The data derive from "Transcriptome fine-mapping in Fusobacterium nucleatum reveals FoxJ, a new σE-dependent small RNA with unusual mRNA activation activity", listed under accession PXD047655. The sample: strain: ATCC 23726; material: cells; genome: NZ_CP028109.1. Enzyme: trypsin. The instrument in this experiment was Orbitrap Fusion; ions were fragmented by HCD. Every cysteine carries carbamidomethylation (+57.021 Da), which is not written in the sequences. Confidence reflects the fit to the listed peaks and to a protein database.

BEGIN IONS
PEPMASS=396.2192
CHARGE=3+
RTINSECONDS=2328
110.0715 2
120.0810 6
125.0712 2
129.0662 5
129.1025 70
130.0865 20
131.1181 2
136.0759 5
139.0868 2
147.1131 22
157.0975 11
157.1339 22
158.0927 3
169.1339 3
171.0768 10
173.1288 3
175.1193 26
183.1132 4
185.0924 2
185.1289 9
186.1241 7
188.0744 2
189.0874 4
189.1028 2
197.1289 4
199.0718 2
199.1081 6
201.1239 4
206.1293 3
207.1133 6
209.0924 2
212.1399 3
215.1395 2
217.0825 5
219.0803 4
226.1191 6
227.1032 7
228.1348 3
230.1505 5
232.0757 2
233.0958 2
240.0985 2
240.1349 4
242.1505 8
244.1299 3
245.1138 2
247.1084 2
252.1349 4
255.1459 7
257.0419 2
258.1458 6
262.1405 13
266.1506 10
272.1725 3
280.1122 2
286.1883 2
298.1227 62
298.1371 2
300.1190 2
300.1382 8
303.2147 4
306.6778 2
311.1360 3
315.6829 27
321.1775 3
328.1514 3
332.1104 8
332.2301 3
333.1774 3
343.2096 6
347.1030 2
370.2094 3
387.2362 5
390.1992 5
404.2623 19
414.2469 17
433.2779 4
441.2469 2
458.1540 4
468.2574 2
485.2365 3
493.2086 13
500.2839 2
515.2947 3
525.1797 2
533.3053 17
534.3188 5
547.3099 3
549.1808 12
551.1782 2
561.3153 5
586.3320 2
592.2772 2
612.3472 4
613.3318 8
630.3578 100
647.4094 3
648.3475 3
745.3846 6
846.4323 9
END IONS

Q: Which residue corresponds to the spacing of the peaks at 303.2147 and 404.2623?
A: Between the peaks lies a gap of 101.0476, matching threonine (T), for which the residue mass is 101.0477.

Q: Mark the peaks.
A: 157.1339 -> a2+ | 158.0927 -> y1-NH3+ | 175.1193 -> y1+ | 185.1289 -> b2+ | 228.1348 -> internal AGV | 240.1349 -> internal GVT-H2O | 242.1505 -> b3+ | 258.1458 -> internal GVT | 286.1883 -> y2-NH3+ | 303.2147 -> y2+ | 306.6778 -> y5-H2O++ | 315.6829 -> y5++ | 328.1514 -> internal PET | 387.2362 -> y3-NH3+ | 404.2623 -> y3+ | 515.2947 -> y4-H2O+ | 533.3053 -> y4+ | 612.3472 -> y5-H2O+ | 613.3318 -> y5-NH3+ | 630.3578 -> y5+ | 745.3846 -> y6+ | 846.4323 -> y7+

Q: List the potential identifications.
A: LAGVTDPETKR (99%)
Likely co-fragmented peptide: LQQAVLTTGKK [z=3] - 147.1131 -> y1+ | 332.2301 -> y3+ | 370.2094 -> b3+ | 433.2779 -> y4+ | 441.2469 -> b4+ | 647.4094 -> y6+